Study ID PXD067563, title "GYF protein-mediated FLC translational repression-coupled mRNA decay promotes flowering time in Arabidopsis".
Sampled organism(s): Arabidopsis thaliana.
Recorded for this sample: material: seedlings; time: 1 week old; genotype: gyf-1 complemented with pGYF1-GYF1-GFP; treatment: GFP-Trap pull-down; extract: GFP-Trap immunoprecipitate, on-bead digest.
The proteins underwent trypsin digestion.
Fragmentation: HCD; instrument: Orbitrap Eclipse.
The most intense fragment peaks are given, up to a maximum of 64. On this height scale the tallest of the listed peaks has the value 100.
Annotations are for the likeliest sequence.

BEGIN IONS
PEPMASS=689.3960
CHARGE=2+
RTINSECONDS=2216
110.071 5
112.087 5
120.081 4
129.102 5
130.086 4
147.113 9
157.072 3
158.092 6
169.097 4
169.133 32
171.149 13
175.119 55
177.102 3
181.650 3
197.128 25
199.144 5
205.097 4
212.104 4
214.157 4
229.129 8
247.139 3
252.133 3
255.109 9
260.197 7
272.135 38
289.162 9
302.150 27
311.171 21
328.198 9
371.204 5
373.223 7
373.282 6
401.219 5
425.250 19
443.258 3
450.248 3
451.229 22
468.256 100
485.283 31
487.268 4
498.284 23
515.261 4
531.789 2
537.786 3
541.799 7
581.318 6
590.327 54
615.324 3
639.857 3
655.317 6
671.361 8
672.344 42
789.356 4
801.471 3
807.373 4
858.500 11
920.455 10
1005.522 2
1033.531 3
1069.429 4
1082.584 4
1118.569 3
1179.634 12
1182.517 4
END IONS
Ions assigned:
y1	147.11
y2	260.20
y3	373.28
y7	801.47
y8	858.50
y9^2	498.28
y10	1082.58
y10^2	541.80
y11	1179.63
y11^2	590.33
y12^2	639.86
b2	199.14
b6^2	289.16
b10	1005.52
y1-H2O	129.10
y1-NH3	130.09
y11-H2O^2	581.32
a2	171.15
imm(H)	110.07
Match: VVPSHGQNSVLLK (99%)
Calculated monoisotopic mass: 1376.7776 Da | Matched intensity: 25% | Backbone bonds with an ion: 9 of 12 | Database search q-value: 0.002 | Cleavage: one end was not made by the enzyme | Order not shown by the fragments: Q7-V10